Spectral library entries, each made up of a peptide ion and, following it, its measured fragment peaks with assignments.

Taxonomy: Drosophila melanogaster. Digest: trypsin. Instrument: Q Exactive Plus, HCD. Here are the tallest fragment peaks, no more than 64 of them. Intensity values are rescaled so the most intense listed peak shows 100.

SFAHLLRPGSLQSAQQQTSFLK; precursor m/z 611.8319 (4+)
688.876 | 100% (b_13-H2O++)
654.365 | 83% (b_12++)
697.881 | 82% (b_13++)
724.396 | 61% (b_14-H2O++)
851.462 | 50% (y_7)
595.346 | 49% (y_5)
590.336 | 46% (b_11++)
733.399 | 44% (b_14++)
723.405 | 41% (y_6)
834.436 | 32% (y_7-NH3)
797.429 | 31% (b_15++)
962.495 | 30% (y_8-NH3)
494.298 | 28% (y_4)
985.551 | 26%
825.475 | 25% (b_7)
533.794 | 25% (b_10++)
211.181 | 25%
459.587 | 25%
356.071 | 23%
260.197 | 22% (y_2)
979.519 | 21% (y_8)
259.075 | 20%
207.113 | 20% (a_2)
355.070 | 20%
706.378 | 20% (y_6-NH3)
945.472 | 19%
556.289 | 19% (b_5)
643.415 | 18%
240.098 | 17%
235.108 | 17% (b_2)
251.150 | 16% (int. HL)
598.850 | 16%
443.204 | 15% (b_4)
741.915 | 14%
678.313 | 13%
867.961 | 13%
239.175 | 13%
244.166 | 13%
831.945 | 13%
175.119 | 12%
814.469 | 12%
954.384 | 12%
417.230 | 12% (y_7-H2O++)
677.811 | 12%
481.258 | 11% (y_8-H2O++)
722.331 | 11%
407.266 | 11% (y_3)
867.457 | 11%
1110.478 | 11%
833.457 | 11% (y_7-H2O)
200.103 | 11% (int. AQ)
662.329 | 11%
571.825 | 10%
472.746 | 10%
674.307 | 10%
357.068 | 10%
429.282 | 10%
669.372 | 10% (b_6)
528.351 | 10%
235.119 | 9%
572.377 | 9%
867.352 | 9%
526.270 | 9%
581.332 | 9% (b_11-H2O++)
P(correct): 98%

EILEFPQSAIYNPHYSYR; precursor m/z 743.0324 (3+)
798.384 | 100% (y_13++)
243.134 | 93% (b_2)
215.139 | 84% (a_2)
822.390 | 69% (y_6)
1099.496 | 48% (y_8)
871.918 | 37% (y_14++)
1370.650 | 35% (y_11)
936.432 | 34% (y_7)
226.119 | 31% (int. PQ)
532.592 | 30%
338.207 | 28% (b_3-H2O)
1212.580 | 25% (y_9)
567.307 | 21%
732.403 | 21%
999.564 | 20%
667.379 | 19%
384.188 | 18% (int. PQSA)
685.826 | 16% (y_11++)
485.261 | 16% (b_4)
1283.619 | 15% (y_10)
175.119 | 15% (y_1)
588.277 | 15% (y_4)
356.218 | 15% (b_3)
425.215 | 14% (y_3)
313.151 | 13% (int. PQS)
197.129 | 12%
467.251 | 12% (b_4-H2O)
982.548 | 12%
497.273 | 12% (int. PQSAI)
741.347 | 12% (y_12-NH3++)
623.850 | 11%
390.202 | 11% (int. LEF)
553.311 | 11%
581.614 | 11%
500.286 | 11%
883.480 | 10%
789.874 | 10% (y_13-NH3++)
284.172 | 10%
996.550 | 10%
780.867 | 9%
924.004 | 9%
902.513 | 9%
724.494 | 8%
831.472 | 8%
774.380 | 8%
225.124 | 8% (b_2-H2O)
187.144 | 7%
992.981 | 7% (y_16++)
198.124 | 7% (int. PQ-CO)
546.326 | 7%
366.178 | 7%
749.857 | 7% (y_12++)
470.134 | 7%
725.335 | 7% (y_5)
740.854 | 7% (y_12-H2O++)
277.118 | 7% (int. EF)
1012.450 | 7%
266.162 | 6%
567.186 | 6%
519.246 | 6%
923.508 | 6%
469.279 | 6%
1095.633 | 6%
973.040 | 6%
P(correct): 99%

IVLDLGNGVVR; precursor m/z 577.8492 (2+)
86.097 | 100% (imm(L/I))
185.165 | 51% (a_2)
942.537 | 49% (y_9)
110.072 | 47%
213.160 | 41% (b_2)
601.342 | 28% (y_6)
829.454 | 25% (y_8)
129.102 | 24%
120.081 | 20%
136.076 | 20%
714.426 | 19% (y_7)
253.093 | 17%
84.081 | 17%
175.119 | 16% (y_1)
97.170 | 14%
1015.522 | 13%
900.500 | 12%
147.113 | 10%
656.372 | 9%
603.324 | 9%
84.045 | 8%
244.166 | 8%
233.165 | 7%
240.170 | 7%
814.465 | 6%
717.353 | 6%
785.464 | 5%
223.144 | 5%
567.790 | 5%
256.130 | 5%
886.499 | 5%
441.271 | 5% (b_4)
102.055 | 5%
183.149 | 5%
130.086 | 5%
101.072 | 5%
229.119 | 5% (int. LD)
672.378 | 5%
173.129 | 5%
218.150 | 5%
157.134 | 4%
328.186 | 4% (int. VLD)
185.129 | 4%
223.764 | 4%
787.473 | 4%
112.113 | 4%
128.107 | 4%
324.155 | 4%
199.181 | 4%
201.123 | 4% (int. LD-CO)
355.070 | 4%
187.144 | 4%
211.145 | 4%
646.316 | 4%
296.160 | 3%
544.320 | 3% (y_5)
559.354 | 3%
722.408 | 3%
138.066 | 3%
159.092 | 3%
342.202 | 3% (int. LDL)
228.134 | 3%
531.289 | 3%
731.374 | 3%
P(correct): 99%

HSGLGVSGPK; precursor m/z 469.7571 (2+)
110.072 | 100% (imm(H))
460.752 | 64% (prec-H2O++)
173.129 | 28%
84.082 | 27% (imm(K-NH3))
225.098 | 24% (b_2)
129.102 | 23% (y_1-H2O)
86.097 | 20% (imm(L/I))
801.447 | 18% (y_9)
714.417 | 18% (y_8)
72.082 | 16% (imm(V))
201.124 | 15%
70.066 | 13% (imm(P))
737.367 | 13%
97.170 | 11%
147.113 | 11% (y_1)
638.300 | 11%
102.055 | 8%
175.119 | 7%
301.187 | 7% (y_3)
244.166 | 7% (y_2)
84.045 | 6%
646.845 | 6%
74.061 | 6%
811.429 | 6%
661.305 | 5%
185.080 | 4%
544.310 | 4% (y_6)
130.087 | 4% (y_1-NH3)
197.104 | 4% (a_2)
452.249 | 4%
234.124 | 4%
138.066 | 4%
361.650 | 4%
136.076 | 3%
632.844 | 3%
226.155 | 3% (y_2-H2O)
505.817 | 3%
554.289 | 3%
373.208 | 3%
357.172 | 3%
87.056 | 3%
974.471 | 3%
212.102 | 3%
293.171 | 3%
827.816 | 3%
634.331 | 3%
573.267 | 3%
249.170 | 3%
551.263 | 3%
795.706 | 3%
156.077 | 3%
336.163 | 3%
324.130 | 3%
396.821 | 3%
195.088 | 3%
544.240 | 3%
290.662 | 3%
119.830 | 3%
359.507 | 3%
101.072 | 3%
240.022 | 3%
156.420 | 2%
111.060 | 2%
84.003 | 2%
P(correct): 99%